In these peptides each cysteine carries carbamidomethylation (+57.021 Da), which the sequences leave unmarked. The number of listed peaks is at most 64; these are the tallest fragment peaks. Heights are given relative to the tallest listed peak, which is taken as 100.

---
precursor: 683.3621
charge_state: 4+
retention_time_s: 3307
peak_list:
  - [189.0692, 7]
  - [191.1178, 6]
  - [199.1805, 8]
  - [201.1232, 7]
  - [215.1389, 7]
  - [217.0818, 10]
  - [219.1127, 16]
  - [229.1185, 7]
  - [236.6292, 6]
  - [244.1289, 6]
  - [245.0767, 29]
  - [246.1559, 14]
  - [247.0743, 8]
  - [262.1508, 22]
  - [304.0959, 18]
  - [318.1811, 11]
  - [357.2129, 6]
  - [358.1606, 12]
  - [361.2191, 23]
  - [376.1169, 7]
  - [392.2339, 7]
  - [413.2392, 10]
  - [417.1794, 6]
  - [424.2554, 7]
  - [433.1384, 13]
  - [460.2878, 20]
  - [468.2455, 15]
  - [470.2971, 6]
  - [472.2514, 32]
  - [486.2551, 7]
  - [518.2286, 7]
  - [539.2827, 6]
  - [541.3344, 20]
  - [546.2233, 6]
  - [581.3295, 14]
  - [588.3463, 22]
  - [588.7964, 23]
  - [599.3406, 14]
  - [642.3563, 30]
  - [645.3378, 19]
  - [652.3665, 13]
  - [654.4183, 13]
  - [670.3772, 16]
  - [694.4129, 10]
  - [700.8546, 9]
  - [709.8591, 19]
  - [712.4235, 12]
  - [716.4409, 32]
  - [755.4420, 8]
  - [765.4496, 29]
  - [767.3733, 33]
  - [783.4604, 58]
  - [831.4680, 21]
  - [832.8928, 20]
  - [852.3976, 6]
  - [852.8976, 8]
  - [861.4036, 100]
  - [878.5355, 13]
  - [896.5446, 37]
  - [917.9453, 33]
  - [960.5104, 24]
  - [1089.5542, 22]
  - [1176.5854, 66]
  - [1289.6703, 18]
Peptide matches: {"ELKDIIAILGMDELSEEDKQVVSR": "high"}
PTMs: none
Cleavages seen: 19 of 23
Peaks accounted for: {"y2": 262.15, "y3": 361.22, "y4": 460.29, "y5": 588.35, "y6": 716.44, "y7": 831.47, "y8": 960.51, "y9": 1089.55, "y10": 1176.59, "y10(2+)": 588.80, "y11": 1289.67, "y11(2+)": 645.34, "y12(2+)": 709.86, "y13(2+)": 767.37, "y14(2+)": 832.89, "y15(2+)": 861.40, "y16(2+)": 917.95, "b4": 486.26, "b5": 599.34, "b6": 712.42, "b7": 783.46, "b7(2+)": 392.23, "b8": 896.54, "y12-18(2+)": 700.85, "y15-18(2+)": 852.40, "y15-17(2+)": 852.90, "b4-18": 468.25, "b5-18": 581.33, "b6-18": 694.41, "b7-18": 765.45, "b8-18": 878.54, "a2": 215.14, "internal-GM": 189.07, "internal-LS": 201.12, "internal-SE": 217.08, "internal-DI": 229.12, "internal-KD": 244.13, "internal-DE": 245.08, "internal-MD": 247.07, "internal-GMD": 304.10, "internal-LKD": 357.21, "internal-DEL": 358.16, "internal-MDE": 376.12, "internal-DIIA": 413.24, "internal-LGMD": 417.18, "internal-GMDE": 433.14, "internal-LKDI": 470.30}
Likely interfering peptide: FAVIDAESGAEHLTGLAECLGLPEAR/4 at m/z 682.34, with b2 219.11, y2 246.16, b3 318.18, y4 472.25, y6 642.36, y7 755.44

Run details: The material is from Aliivibrio salmonicida LFI1238. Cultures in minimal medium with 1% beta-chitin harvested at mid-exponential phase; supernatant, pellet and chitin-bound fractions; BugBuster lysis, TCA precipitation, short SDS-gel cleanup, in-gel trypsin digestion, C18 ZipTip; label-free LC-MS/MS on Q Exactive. Experimental condition: strain: LFI1238; medium: minimal medium with 1% beta-chitin as sole carbon source; time: mid-exponential phase. The digestion used trypsin. Mass spectrometer Q Exactive, fragmentation HCD.